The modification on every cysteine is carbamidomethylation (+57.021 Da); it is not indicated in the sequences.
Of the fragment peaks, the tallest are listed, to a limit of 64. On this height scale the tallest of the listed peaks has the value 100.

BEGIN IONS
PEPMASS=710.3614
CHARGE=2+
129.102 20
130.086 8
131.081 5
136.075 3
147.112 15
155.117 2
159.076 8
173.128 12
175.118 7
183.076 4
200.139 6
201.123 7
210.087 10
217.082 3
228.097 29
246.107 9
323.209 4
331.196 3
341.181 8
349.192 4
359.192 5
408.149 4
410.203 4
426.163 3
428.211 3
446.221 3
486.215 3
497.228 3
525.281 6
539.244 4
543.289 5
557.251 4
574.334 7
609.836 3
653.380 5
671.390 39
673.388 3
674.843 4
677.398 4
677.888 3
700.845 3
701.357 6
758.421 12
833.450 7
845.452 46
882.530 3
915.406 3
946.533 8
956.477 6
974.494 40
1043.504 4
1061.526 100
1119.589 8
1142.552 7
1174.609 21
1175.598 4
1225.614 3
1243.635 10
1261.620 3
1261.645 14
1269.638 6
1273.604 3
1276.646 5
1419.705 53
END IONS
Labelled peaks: 147.112 = y1 +K, 349.192 = y3 +AM, 574.334 = y5 +PK, 671.390 = y6 +P, 758.421 = y7 +S, 845.452 = y8 +S, 974.494 = y9 +E, 1061.526 = y10 +S, 1174.609 = y11 +L, 1261.645 = y12 +S, 674.843 = y13++ +S, 159.076 = b2 +AS, 246.107 = b3 +S, 359.192 = b4 +L, 446.221 = b5 +S, 1142.552 = b12, 1273.604 = b13 +M, 129.102 = y1-H2O, 130.086 = y1-NH3, 956.477 = y9-H2O, 1043.504 = y10-H2O, 1243.635 = y12-H2O, 228.097 = b3-H2O, 341.181 = b4-H2O, 428.211 = b5-H2O, 557.251 = b6-H2O, 131.081 = a2, 331.196 = a4, 701.357 = precursor-H2O++, 1419.705 = precursor, 173.128 = internal SL-CO, 200.139 = internal KA, 201.123 = internal SL, 217.082 = internal SE, 323.209 = internal PPK, 525.281 = internal PPKAM
What it could be: {"ASSLSESSPPKAMK": "99%"}
Monoisotopic mass: 1418.7075 Da | Species: Homo sapiens | Neutral mass: 1418.708 Da | Residues whose order the peaks leave open: P10-K11

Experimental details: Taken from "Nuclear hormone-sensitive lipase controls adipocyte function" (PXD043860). Origin (species): Homo sapiens. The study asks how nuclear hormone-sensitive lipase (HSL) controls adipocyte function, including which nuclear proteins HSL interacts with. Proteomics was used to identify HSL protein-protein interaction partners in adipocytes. The protease used was trypsin. Measurements were performed with Q Exactive as the instrument. The peak lists were processed by MaxQuant, which moves fragments of known charge to their 1+ m/z.